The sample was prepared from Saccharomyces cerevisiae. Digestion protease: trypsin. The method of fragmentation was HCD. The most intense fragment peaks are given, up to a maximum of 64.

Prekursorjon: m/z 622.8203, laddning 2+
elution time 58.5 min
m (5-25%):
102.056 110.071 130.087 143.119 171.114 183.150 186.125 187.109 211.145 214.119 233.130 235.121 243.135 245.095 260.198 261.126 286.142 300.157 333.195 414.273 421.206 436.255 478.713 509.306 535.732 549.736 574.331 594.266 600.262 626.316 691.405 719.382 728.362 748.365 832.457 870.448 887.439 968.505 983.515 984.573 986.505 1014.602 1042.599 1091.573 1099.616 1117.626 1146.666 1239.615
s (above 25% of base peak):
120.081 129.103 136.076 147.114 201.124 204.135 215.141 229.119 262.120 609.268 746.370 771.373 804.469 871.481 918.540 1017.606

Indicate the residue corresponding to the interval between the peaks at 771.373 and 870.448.
Subtraction gives 99.075, which matches the residue mass of valine (V) (99.068).

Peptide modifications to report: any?
No, none to report.

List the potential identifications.
FNLVSSTYWK
Confidence: confident
Also possible: none

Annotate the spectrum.
120.081	F immonium
129.103	y1-18
130.087	y1-17
136.076	Y immonium
147.114	y1
245.095	b2-17
262.120	b2
333.195	y2
771.373	y6
870.448	y7
983.515	y8

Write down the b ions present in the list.
b2.

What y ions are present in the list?
y1, y2, y6, y7 and y8.